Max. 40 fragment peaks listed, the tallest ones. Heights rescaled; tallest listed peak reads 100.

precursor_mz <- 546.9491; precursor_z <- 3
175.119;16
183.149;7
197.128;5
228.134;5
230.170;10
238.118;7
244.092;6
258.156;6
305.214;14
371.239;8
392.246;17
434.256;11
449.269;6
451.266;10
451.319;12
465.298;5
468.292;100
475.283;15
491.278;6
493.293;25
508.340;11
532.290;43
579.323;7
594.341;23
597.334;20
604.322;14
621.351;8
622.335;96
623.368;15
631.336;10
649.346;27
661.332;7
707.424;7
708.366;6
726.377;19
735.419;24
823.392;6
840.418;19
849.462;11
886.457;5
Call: [TMTpro]-STELNEEPLM[Oxidation]R (confidence 0.99)
Precursor error: -0.0 ppm; Bonds covered: 8 of 10; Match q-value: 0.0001; Organism: Mus musculus; Precursor neutral mass: 1637.825 Da; Residues whose order the peaks leave open: P8-M10
Marked peaks: 175.119 y_1+, 228.134 int. LN, 244.092 int. NE, 258.156 y_2-CH4SO+, 305.214 whole tag, 371.239 y_3-CH4SO+, 392.246 b_1+, 465.298 a_2+, 468.292 y_4-CH4SO+, 475.283 b_2-H2O+, 493.293 b_2+, 532.290 y_4+, 594.341 a_3+, 597.334 y_5-CH4SO+, 604.322 b_3-H2O+, 622.335 b_3+, 661.332 y_5+, 707.424 a_4+, 726.377 y_6-CH4SO+, 735.419 b_4+, 840.418 y_7-CH4SO+, 849.462 b_5+

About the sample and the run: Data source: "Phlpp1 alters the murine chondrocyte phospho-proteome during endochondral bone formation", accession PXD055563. The origin of the sample is Mus musculus. enzyme=trypsin. Spectra were acquired on Orbitrap Fusion Lumos.